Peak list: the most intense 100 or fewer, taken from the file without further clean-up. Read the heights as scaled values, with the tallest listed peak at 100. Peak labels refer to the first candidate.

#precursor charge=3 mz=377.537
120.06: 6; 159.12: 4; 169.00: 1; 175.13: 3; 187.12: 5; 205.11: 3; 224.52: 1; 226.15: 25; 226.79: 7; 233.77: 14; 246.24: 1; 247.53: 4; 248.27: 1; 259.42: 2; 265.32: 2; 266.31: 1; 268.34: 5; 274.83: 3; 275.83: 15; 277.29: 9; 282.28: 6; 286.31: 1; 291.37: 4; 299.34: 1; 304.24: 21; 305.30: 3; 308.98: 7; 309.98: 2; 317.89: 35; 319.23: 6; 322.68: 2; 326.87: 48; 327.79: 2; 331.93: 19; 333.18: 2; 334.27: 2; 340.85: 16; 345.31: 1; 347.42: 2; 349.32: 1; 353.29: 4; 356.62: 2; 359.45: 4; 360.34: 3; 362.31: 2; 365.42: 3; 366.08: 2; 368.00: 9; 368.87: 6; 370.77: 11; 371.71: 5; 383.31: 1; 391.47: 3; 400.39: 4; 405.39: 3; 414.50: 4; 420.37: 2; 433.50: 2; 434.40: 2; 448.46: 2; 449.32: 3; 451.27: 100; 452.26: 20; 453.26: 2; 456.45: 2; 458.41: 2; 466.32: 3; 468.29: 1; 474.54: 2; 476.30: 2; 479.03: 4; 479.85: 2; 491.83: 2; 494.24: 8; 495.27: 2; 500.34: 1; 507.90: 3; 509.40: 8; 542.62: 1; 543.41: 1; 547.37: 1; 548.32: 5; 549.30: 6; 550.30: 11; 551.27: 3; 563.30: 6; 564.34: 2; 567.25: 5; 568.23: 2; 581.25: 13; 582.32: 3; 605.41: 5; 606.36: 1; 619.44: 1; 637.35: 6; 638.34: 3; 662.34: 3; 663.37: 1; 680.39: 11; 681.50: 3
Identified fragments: 175.13 is y1 +R, 304.24 is y2 +E, 451.27 is y3 +F, 226.15 is y3^2, 550.30 is y4 +V, 275.83 is y4^2, 637.35 is y5 +S, 319.23 is y5^2, 494.24 is b5, 581.25 is b6 +S, 680.39 is b7 +V, 340.85 is b7^2, 331.93 is b7-H2O^2, 120.06 is F immonium, 452.26 is y3 M+1, 495.27 is b5 M+1, 551.27 is y4 M+1, 582.32 is b6 M+1, 638.34 is y5 M+1, 681.50 is b7 M+1
Best match: LGHSVSVFER
Match confidence: firm, 99%
Modifications: none; Formula: C50H79N15O15; Explained intensity: 47%; Bonds covered: 5 of 9; Precursor neutral mass: 1129.589 Da

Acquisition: The study's record names Bathymodiolus thermophilus and Bathymodiolus azoricus. Sample conditions: material: gill tissue. Cleavage enzyme: trypsin. The fragment scans are low resolution (about ±0.5 m/z).